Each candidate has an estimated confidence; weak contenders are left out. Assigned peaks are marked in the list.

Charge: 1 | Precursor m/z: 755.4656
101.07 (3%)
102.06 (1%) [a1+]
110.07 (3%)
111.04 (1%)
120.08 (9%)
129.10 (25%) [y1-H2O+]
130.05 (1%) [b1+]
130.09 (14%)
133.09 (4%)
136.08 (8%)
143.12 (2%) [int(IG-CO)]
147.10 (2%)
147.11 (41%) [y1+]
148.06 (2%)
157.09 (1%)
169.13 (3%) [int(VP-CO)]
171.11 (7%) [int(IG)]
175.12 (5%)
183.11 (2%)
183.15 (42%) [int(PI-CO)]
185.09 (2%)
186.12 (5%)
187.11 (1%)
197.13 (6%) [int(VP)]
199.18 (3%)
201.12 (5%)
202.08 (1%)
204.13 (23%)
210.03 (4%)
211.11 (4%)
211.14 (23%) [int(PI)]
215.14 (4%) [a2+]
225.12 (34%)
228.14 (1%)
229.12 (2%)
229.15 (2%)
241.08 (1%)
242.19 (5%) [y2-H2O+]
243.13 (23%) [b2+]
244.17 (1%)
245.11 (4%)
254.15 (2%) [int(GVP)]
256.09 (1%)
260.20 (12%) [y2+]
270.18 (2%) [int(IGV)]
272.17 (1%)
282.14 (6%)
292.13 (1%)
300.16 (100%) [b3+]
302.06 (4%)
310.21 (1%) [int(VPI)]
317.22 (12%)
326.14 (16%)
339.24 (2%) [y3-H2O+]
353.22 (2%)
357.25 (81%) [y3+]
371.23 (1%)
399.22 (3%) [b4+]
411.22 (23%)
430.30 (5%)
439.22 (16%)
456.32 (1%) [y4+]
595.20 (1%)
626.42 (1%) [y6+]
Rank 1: (ac)-SIGVPIK
Estimated probability: 0.99
Not ruled out: none close
Monoisotopic mass: 754.4589 Da | Error: -0.8 ppm | Share of listed intensity explained: 62% | Taxon: Mus musculus | Residues whose order the peaks leave open: none

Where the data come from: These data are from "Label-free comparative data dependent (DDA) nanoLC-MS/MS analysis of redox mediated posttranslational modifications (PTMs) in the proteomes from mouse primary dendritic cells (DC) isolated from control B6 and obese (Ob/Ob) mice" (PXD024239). Sample source (organism): Mus musculus. Proteins were cut into peptides with trypsin. The mass spectrometer used for acquisition was Q Exactive HF.